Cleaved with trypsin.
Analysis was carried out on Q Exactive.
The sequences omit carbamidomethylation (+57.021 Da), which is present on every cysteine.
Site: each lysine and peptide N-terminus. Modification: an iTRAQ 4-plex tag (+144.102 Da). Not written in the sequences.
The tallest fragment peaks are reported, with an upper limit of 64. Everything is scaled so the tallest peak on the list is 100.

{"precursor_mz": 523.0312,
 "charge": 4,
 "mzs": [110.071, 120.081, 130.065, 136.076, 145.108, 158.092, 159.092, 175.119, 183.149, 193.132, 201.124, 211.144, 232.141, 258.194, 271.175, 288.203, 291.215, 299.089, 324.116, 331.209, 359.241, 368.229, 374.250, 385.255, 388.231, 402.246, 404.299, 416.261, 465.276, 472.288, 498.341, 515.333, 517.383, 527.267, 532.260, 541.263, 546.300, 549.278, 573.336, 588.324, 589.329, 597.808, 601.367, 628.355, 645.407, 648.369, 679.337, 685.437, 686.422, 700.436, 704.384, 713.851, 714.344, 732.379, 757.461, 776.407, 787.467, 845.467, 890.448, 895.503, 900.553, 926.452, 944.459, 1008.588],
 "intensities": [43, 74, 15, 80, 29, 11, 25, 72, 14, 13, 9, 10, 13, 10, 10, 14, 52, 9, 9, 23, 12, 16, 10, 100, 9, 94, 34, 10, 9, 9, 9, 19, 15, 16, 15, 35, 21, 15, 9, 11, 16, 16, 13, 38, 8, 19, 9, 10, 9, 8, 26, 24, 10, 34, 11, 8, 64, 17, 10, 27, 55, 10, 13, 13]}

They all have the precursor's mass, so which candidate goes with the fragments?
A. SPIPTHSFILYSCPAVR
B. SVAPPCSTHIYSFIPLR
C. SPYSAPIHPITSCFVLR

Candidate B.

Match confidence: firm, 99%
Matched peaks:
110.071	immonium H
120.081	immonium F
136.076	immonium Y
145.108	whole tag
158.092	y1-NH3
175.119	y1
183.149	IP-CO internal
193.132	y3++
211.144	IP internal
232.141	b1
271.175	y2-NH3
288.203	y2
331.209	b2
368.229	y3-NH3
374.250	a3
385.255	y3
402.246	b3
498.341	y4
532.260	b9-H2O++
541.263	b9++
597.808	b10++
645.407	y5
679.337	b11++
713.851	b12-H2O++
895.503	y7
926.452	b8-H2O
944.459	b8
1008.588	y8